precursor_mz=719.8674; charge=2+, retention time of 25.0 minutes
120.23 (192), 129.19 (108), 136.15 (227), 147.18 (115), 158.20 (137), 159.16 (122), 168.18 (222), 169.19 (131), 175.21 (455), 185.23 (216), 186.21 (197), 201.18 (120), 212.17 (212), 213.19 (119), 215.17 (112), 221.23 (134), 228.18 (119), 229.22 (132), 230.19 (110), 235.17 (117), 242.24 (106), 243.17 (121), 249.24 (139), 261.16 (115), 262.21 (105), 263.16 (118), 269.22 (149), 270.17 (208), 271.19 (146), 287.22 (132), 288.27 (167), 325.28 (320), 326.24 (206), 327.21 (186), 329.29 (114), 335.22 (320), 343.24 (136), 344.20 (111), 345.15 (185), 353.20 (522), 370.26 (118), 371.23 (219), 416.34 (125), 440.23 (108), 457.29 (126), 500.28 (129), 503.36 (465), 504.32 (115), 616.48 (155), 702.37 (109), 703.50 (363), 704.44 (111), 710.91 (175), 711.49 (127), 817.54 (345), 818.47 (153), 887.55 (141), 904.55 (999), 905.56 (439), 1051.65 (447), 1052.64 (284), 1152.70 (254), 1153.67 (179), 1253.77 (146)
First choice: QGTTFSNSISQLR
ID confidence: 0.99
Close rivals: none in contention
Modifications: none
Chemical formula: C60H99N19O22
Calculated mass: 1437.7212 Da
Mass error: -0.7 ppm
Cleavages seen: 11 of 12
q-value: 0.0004
Organism: Apis mellifera
Neutral mass: 1437.720 Da
Termini: one end was not made by the enzyme
Order taken from the database: Q1-G2
Explained peaks:
- y1, 175.21
- y2, 288.27
- y3, 416.34
- y4, 503.36
- y5, 616.48
- y6, 703.50
- y7, 817.54
- y8, 904.55
- y9, 1051.65
- y10, 1152.70
- y11, 1253.77
- b2, 186.21
- b3, 287.22
- y8-NH3, 887.55
- b2-H2O, 168.18
- b3-H2O, 269.22
- b3-NH3, 270.17
- b4-H2O, 370.26
- b4-NH3, 371.23
- a2 or y1-NH3, 158.20
- prec-H2O++, 710.91
- F immonium, 120.23
- y4 isotope, 504.32
- y6 isotope, 704.44
- y7 isotope, 818.47
- y8 isotope, 905.56
- y9 isotope, 1052.64
- y10 isotope, 1153.67

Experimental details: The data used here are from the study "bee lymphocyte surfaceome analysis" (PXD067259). This sample is of Apis mellifera origin. Sample details: material: hemocytes; extract: cell-surface tryptic shaving peptides. Digestion enzyme: trypsin. Measured on Orbitrap Exploris 240 (HCD). The fragment scans are low resolution (about ±0.5 m/z).